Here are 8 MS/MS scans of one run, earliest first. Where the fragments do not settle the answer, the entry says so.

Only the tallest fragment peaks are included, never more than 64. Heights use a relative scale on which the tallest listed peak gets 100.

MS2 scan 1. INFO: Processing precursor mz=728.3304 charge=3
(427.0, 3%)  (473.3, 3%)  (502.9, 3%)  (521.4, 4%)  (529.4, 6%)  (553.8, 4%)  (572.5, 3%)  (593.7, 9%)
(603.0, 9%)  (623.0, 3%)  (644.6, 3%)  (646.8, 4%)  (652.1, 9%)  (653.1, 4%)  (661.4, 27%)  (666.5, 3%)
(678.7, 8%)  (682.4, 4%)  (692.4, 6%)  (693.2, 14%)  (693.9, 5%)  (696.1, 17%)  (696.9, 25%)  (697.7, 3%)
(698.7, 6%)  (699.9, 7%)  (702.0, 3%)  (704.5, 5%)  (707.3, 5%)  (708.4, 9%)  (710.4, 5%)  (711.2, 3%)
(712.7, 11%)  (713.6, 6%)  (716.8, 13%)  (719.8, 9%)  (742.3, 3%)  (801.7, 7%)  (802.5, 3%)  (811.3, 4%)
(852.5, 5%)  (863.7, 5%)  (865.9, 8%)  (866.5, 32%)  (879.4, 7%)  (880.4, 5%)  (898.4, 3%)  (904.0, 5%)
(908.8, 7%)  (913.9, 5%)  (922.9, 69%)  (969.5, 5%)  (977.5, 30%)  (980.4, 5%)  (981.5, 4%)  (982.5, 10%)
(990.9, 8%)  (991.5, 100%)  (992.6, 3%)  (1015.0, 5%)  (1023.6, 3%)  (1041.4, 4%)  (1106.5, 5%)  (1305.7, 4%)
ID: (tmt)-EVAYC(cam)STYTHC(cam)EIHPS
Posterior probability: 90%
Peak assignments: 529.4 = b3; 572.5 = y9^2; 623.0 = y10^2; 661.4 = b14^3; 666.5 = y11^2; 692.4 = b4; 712.7 = b10-H2O^2; 742.3 = y6; 852.5 = b5; 865.9 = b12^2; 879.4 = y7; 980.4 = y8; 990.9 = b14^2

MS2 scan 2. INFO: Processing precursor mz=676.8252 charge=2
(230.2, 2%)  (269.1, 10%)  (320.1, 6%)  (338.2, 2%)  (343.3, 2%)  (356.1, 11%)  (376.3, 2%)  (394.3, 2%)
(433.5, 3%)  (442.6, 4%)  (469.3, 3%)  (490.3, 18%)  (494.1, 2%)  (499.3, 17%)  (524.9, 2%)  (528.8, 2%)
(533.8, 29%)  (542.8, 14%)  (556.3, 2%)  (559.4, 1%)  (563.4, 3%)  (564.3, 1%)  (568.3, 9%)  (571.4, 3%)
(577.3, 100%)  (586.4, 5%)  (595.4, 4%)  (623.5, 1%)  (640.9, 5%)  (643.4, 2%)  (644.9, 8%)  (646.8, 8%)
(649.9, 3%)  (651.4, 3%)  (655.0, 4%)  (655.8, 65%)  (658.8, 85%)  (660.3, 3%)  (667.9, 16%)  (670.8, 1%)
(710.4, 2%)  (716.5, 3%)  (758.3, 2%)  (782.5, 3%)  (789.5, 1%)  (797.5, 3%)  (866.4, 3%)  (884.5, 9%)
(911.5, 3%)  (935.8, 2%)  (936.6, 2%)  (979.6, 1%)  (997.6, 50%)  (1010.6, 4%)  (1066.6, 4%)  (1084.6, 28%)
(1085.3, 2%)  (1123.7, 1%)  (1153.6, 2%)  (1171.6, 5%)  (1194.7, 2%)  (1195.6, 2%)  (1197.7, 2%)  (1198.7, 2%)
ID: (tmt)-TTYDSSLSSY
Posterior probability: 99%
Peak assignments: 269.1 = y2; 338.2 = y3-H2O; 356.1 = y3; 469.3 = y4; 577.3 = b3-H2O; 595.4 = b3; 667.9 = prec-H2O^2; 797.5 = b5; 866.4 = b6-H2O; 884.5 = b6; 979.6 = b7-H2O; 997.6 = b7; 1066.6 = b8-H2O; 1084.6 = b8; 1153.6 = b9-H2O; 1171.6 = b9

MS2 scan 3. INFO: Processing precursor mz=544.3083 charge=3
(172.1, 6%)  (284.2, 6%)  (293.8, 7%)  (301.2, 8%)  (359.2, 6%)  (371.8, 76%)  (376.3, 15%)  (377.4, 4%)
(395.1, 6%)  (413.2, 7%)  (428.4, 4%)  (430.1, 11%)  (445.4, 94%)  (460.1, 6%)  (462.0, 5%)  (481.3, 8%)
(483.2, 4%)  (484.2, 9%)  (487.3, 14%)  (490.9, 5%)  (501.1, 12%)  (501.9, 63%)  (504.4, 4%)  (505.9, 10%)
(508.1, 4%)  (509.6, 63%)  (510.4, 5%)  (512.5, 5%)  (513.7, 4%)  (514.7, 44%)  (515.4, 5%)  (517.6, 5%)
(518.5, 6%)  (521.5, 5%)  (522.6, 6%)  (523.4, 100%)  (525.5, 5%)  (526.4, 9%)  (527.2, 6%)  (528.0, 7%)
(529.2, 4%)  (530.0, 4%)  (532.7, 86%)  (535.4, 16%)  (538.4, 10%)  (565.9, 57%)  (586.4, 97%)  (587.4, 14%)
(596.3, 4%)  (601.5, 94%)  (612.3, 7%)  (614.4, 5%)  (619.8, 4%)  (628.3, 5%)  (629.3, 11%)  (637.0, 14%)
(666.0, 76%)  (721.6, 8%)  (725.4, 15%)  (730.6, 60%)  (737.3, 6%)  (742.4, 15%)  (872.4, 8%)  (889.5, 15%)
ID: GNEEAQIFRPLK(tmt)
Posterior probability: 99%
Peak assignments: 172.1 = b2; 284.2 = b3-NH3; 301.2 = b3; 359.2 = y1-NH3; 371.8 = b7^2; 376.3 = y1; 377.4 = y1 isotope; 413.2 = b4-NH3; 430.1 = b4; 445.4 = b8^2; 483.2 = b5-H2O; 484.2 = b5-NH3; 487.3 = y10^3; 501.1 = b5; 501.9 = y6^2; 523.4 = b9^2; 538.4 = prec-H2O^3; 565.9 = y7^2; 586.4 = y3; 587.4 = y3 isotope; 601.5 = y8^2; 628.3 = b11^2; 629.3 = b6; 666.0 = y9^2; 721.6 = y10-H2O^2; 725.4 = y4-NH3 or b7-NH3; 730.6 = y10^2; 742.4 = b7 or y4; 889.5 = b8 or y5

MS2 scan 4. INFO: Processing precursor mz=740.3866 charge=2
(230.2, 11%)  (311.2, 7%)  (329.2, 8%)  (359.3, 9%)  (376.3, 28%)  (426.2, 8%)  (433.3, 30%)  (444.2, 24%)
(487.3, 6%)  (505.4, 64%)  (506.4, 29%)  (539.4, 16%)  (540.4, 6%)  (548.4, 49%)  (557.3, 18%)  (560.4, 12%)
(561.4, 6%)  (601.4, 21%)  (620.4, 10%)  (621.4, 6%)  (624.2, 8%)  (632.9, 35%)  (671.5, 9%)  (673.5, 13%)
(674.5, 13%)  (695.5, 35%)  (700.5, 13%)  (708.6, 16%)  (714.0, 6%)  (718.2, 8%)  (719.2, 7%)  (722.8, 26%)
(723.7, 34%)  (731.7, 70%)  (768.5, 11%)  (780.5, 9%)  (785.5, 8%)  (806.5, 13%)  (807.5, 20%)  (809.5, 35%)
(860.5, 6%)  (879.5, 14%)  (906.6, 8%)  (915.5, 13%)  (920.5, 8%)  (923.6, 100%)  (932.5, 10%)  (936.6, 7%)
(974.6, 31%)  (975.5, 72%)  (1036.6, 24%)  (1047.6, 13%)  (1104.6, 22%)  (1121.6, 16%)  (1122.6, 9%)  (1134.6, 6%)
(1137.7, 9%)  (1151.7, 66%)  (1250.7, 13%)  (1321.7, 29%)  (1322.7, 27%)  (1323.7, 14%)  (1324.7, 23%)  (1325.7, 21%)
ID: NTIDINNFDGK(tmt)
Posterior probability: 99%
Peak assignments: 311.2 = b3-H2O; 329.2 = b3; 359.3 = y1-NH3; 376.3 = y1; 426.2 = b4-H2O; 433.3 = y2; 444.2 = b4; 539.4 = b5-H2O; 548.4 = y3; 557.3 = b5; 632.9 = y9^2; 671.5 = b6; 695.5 = y4; 731.7 = prec-H2O^2; 768.5 = b7-NH3; 785.5 = b7; 809.5 = y5; 906.6 = y6-NH3; 915.5 = b8-NH3; 923.6 = y6; 932.5 = b8; 1036.6 = y7; 1047.6 = b9; 1104.6 = b10; 1134.6 = y8-NH3; 1151.7 = y8

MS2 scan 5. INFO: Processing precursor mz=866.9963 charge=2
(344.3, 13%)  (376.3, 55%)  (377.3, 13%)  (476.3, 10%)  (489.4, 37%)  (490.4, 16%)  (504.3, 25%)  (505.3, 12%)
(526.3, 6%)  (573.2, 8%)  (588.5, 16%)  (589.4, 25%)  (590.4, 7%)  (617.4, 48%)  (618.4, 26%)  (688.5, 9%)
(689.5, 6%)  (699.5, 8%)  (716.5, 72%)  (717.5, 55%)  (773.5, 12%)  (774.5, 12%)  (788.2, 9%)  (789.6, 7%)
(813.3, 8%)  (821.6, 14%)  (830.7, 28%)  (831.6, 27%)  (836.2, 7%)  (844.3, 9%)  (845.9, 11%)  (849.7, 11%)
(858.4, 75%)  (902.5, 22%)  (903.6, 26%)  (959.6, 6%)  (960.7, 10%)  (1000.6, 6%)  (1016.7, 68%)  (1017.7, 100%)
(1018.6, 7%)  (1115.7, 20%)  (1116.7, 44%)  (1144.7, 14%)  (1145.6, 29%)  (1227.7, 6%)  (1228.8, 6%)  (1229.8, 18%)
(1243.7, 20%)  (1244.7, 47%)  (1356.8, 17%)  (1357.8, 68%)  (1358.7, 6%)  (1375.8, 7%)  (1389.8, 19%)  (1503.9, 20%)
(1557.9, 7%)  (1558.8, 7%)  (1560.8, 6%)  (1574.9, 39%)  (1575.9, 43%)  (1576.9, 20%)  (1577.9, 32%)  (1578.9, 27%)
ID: (tmt)-NC(cam)LVGENQ(deam)VIK(tmt)
Posterior probability: 50%
Other possibilities: (tmt)-NC(cam)LVGENQVIK(tmt) via the M+1 peak (35%)
Either deamidation, or the instrument picked a heavier isotope.
Peak assignments (first sequence): 344.3 = b1; 376.3 = y1; 377.3 = y1 isotope; 476.3 = a2; 489.4 = y2; 490.4 = y2 isotope; 504.3 = b2; 588.5 = y3; 589.4 = a3; 617.4 = b3; 688.5 = a4; 699.5 = b4-NH3; 716.5 = b4; 773.5 = b5; 831.6 = y5; 858.4 = prec-H2O^2; 902.5 = b6; 960.7 = y6; 1000.6 = y7-NH3; 1016.7 = b7; 1017.7 = y7; 1018.6 = y7 isotope; 1116.7 = y8; 1145.6 = b8; 1227.7 = b9-NH3; 1229.8 = y9; 1244.7 = b9; 1357.8 = b10; 1358.7 = b10 isotope; 1389.8 = y10

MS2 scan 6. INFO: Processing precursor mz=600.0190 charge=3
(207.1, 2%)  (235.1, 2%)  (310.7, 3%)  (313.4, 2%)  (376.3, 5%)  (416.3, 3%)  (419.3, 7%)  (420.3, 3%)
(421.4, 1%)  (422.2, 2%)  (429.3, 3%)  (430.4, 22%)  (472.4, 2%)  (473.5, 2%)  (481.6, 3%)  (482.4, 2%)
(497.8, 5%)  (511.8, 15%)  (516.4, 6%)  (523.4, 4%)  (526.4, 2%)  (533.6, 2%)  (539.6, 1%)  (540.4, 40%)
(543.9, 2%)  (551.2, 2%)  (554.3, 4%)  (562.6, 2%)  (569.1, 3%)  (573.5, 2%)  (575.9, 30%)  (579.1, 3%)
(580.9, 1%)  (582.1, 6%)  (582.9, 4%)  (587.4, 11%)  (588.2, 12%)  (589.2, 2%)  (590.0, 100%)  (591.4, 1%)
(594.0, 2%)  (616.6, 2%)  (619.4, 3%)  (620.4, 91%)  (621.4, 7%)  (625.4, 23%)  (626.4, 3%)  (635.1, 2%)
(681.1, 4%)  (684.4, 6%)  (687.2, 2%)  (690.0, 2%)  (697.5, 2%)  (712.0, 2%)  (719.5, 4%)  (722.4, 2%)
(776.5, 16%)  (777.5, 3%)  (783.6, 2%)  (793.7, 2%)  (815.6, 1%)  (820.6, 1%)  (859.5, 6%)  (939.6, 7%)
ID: (tmt)-AQPVPHYGVPFK(tmt)
Posterior probability: 99%
Peak assignments: 310.7 = y3^2; 376.3 = y1; 429.3 = b2; 430.4 = b6^2; 511.8 = b7^2; 523.4 = y2; 540.4 = b8^2; 587.4 = y8^2; 590.0 = b9^2; 620.4 = y3; 621.4 = y3 isotope; 625.4 = b4; 626.4 = b4 isotope; 712.0 = b11^2; 719.5 = y4; 776.5 = y5; 777.5 = y5 isotope; 859.5 = b6; 939.6 = y6

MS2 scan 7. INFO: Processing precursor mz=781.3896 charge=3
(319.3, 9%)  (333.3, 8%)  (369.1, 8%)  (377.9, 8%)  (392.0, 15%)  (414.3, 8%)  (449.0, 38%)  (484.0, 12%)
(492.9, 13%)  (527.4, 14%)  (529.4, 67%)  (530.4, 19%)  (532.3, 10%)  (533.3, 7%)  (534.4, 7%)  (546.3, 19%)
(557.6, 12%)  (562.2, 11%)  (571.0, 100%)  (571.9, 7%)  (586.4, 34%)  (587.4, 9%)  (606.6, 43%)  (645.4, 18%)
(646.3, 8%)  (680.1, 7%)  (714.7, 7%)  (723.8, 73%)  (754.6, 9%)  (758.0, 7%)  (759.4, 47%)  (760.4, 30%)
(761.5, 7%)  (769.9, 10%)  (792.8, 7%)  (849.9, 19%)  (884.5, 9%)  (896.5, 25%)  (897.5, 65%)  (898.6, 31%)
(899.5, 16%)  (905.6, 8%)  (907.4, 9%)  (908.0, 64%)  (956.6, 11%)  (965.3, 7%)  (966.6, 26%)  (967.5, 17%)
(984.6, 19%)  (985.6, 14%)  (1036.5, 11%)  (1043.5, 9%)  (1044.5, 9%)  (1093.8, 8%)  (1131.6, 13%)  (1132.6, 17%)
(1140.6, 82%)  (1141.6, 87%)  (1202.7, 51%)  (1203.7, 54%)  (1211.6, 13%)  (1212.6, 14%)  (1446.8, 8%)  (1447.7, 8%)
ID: (tmt)-AIDGPVDSFAPFHNVNC(cam)PR
Posterior probability: 99%
Peak assignments: 392.0 = b6^2; 414.3 = b2; 449.0 = y7^2; 492.9 = b8^2; 529.4 = b3; 530.4 = b3 isotope; 546.3 = y4; 557.6 = b9-H2O^2; 571.0 = y9^2; 586.4 = b4; 587.4 = b4 isotope; 606.6 = y10^2; 645.4 = y5; 646.3 = y5 isotope; 680.1 = y11^2; 723.8 = b12^2 or y12^2; 759.4 = y6; 760.4 = y6 isotope; 792.8 = b13^2; 849.9 = b14^2; 896.5 = y7; 897.5 = b7; 898.6 = b7 isotope; 907.4 = y16^2; 965.3 = y17^2; 966.6 = b8-H2O; 967.5 = b8-H2O isotope; 984.6 = b8; 985.6 = b8 isotope; 1043.5 = y8; 1131.6 = b9; 1140.6 = y9; 1202.7 = b10; 1211.6 = y10; 1446.8 = b12; 1447.7 = b12 isotope

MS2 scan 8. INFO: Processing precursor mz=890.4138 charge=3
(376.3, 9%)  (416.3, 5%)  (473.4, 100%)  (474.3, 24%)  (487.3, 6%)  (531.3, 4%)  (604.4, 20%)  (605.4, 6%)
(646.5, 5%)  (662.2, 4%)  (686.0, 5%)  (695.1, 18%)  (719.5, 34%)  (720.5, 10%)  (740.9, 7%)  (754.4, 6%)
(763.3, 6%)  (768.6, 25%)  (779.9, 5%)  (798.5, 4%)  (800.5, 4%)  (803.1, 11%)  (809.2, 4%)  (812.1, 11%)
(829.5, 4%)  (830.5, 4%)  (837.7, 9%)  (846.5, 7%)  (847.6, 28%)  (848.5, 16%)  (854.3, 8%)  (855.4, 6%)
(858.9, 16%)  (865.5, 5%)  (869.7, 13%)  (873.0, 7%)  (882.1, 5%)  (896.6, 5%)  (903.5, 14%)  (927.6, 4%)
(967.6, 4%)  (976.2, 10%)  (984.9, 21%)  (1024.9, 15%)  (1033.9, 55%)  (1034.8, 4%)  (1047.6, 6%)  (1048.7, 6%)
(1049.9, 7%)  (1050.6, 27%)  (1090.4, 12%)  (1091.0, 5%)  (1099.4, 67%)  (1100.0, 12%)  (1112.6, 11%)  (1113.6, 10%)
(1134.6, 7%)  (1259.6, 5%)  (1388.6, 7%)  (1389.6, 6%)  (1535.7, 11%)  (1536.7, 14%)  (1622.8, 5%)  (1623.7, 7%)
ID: (tmt)-SVAS(ph)NQSEM(ox)EFSSLQDMPK(tmt)
Posterior probability: 75%
Other possibilities: (tmt)-SVASNQS(ph)EM(ox)EFSSLQDMPK(tmt) (15%)
Same sequence; the site is what is uncertain.
Peak assignments (first sequence): 376.3 = y1; 416.3 = b2; 473.4 = y2; 474.3 = y2 isotope; 487.3 = b3; 604.4 = y3; 605.4 = y3 isotope; 686.0 = b10-H2O^2; 695.1 = b10^2; 719.5 = y4; 720.5 = y4 isotope; 768.6 = b11^2; 798.5 = b6-H3PO4; 803.1 = b12-H2O^2; 812.1 = b12^2; 829.5 = y5-H2O; 846.5 = b13-H2O^2; 847.6 = y5; 848.5 = y5 isotope; 896.6 = b6; 976.2 = b15^2; 984.9 = b16-H3PO4^2; 1033.9 = b16^2; 1047.6 = y7; 1099.4 = b17^2; 1112.6 = b8; 1134.6 = y8; 1259.6 = b9; 1388.6 = b10; 1389.6 = b10 isotope; 1535.7 = b11; 1622.8 = b12

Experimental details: Species of origin: Homo sapiens. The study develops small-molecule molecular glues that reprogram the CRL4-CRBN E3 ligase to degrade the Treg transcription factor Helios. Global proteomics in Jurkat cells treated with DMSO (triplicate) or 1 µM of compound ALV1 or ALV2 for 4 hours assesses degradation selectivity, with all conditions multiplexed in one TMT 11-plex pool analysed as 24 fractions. The proteins underwent trypsin digestion. Note that the data were acquired on Orbitrap Fusion Lumos with CID fragmentation. Fragment m/z values are accurate only to about 0.5.